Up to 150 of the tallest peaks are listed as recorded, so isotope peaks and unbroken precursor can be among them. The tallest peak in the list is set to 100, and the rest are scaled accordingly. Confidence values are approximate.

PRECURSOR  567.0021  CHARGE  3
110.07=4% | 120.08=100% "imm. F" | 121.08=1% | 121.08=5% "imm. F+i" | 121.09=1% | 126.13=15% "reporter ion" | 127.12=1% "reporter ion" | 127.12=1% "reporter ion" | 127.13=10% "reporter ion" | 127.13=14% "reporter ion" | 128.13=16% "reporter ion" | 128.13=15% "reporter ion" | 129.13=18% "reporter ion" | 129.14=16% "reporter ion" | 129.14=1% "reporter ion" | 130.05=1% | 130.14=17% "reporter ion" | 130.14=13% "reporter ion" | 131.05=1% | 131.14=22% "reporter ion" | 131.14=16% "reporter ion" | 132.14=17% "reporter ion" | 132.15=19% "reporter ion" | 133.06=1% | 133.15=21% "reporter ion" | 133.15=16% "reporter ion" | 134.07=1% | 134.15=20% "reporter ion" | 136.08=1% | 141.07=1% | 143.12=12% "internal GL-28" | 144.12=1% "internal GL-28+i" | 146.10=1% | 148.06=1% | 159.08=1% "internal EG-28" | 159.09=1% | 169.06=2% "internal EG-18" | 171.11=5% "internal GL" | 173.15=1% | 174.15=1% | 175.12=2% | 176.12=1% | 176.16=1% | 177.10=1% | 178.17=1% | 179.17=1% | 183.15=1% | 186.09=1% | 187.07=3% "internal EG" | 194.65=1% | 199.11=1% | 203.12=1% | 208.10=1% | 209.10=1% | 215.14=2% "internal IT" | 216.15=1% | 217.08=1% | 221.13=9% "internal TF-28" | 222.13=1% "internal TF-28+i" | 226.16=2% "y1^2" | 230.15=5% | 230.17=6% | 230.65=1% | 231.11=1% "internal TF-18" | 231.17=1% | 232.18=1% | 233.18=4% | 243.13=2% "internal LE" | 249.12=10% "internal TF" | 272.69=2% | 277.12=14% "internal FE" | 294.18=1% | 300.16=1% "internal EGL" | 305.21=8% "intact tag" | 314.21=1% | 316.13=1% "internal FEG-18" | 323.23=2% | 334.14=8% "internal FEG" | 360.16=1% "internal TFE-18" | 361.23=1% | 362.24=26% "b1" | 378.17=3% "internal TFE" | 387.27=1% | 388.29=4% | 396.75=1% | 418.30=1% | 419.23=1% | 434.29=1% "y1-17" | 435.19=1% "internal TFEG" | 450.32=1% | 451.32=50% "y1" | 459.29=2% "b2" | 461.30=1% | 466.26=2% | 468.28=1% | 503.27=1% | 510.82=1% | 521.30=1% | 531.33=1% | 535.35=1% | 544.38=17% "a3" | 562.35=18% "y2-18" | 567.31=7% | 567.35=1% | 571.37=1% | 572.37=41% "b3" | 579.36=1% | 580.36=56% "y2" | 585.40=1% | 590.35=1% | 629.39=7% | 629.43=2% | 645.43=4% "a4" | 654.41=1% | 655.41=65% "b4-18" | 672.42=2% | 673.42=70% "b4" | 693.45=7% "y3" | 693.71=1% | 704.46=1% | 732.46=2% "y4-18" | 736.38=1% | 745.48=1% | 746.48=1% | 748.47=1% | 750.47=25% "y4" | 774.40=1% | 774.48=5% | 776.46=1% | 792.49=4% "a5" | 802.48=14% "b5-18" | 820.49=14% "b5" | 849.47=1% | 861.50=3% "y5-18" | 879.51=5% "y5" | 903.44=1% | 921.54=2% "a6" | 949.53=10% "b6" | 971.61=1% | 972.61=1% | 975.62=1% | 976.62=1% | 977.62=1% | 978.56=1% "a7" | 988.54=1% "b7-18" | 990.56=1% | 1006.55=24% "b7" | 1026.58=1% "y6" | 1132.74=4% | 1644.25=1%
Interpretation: (+304.21)-GPITFEGLEK(+304.21), high
Molecular formula: C66[13C]14H129N13[15N]4O22; Precursor mass error: -0.3 ppm; Backbone bonds with an ion: 9 of 9; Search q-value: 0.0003; Order not shown by the fragments: none

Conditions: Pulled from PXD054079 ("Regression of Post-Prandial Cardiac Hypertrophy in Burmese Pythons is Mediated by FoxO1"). Sample: Python bivittatus. Experimental condition: material: heart ventricle tissue; mixed: pooled feeding timepoints (TMT multiplex). The digest was prepared with trypsin. Measured on Q Exactive HF-X. Charge deconvolution was applied to those fragments whose charge was readable.